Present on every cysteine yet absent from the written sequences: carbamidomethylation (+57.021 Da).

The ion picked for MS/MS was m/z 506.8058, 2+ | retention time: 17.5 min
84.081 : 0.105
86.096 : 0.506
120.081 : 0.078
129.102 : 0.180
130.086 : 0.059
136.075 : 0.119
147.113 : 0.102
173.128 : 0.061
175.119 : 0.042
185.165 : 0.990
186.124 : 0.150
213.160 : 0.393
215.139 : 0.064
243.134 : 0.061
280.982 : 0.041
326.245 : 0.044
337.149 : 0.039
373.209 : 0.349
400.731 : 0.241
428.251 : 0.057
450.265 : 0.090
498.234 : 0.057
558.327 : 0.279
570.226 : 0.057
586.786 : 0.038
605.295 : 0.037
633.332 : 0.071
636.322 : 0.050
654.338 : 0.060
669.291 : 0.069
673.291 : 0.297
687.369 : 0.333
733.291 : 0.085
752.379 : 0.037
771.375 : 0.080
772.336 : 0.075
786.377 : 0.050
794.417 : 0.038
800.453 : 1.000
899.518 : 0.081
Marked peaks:
y1 +K: 147.113
y3 +PQ(+0.98): 373.209
y5 +GK: 558.327
y6 +E: 687.369
y7 +L: 800.453
y7^2: 400.731
y8 +V: 899.518
y8^2: 450.265
b2 +LV: 213.160
b3 +L: 326.245
y1-18: 129.102
y1-17: 130.086
a2: 185.165
internal GK: 186.124
internal LE-28: 215.139
internal LE: 243.134
internal LEGK: 428.251
Imm-K-17: 84.081
Imm-L/I: 86.096
Proposed peptides:
1) LVLEGKPQ(+0.98)K [near certain]
Modified residues: deamidation on Q8
Calculated monoisotopic mass: 1011.5964 Da
Precursor error: +0.6 ppm
Intensity explained: 77%
Bond coverage: 6 of 8

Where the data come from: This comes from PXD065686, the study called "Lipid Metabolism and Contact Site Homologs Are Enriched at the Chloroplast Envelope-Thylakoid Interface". Sample from Lathyrus oleraceus. Pea chloroplasts were lysed, and membranes were separated on discontinuous then continuous sucrose gradients. Fractions were TCA-precipitated, gel-loaded and digested in-gel with trypsin. Peptides were run by nano-LC-MS/MS on a CSH C18 column with an Orbitrap Eclipse and searched with Mascot. The sample: material: chloroplast membrane fraction; extract: sucrose gradient membrane fraction, in-gel tryptic digest. The digest was prepared with trypsin. Data were collected on Orbitrap Eclipse.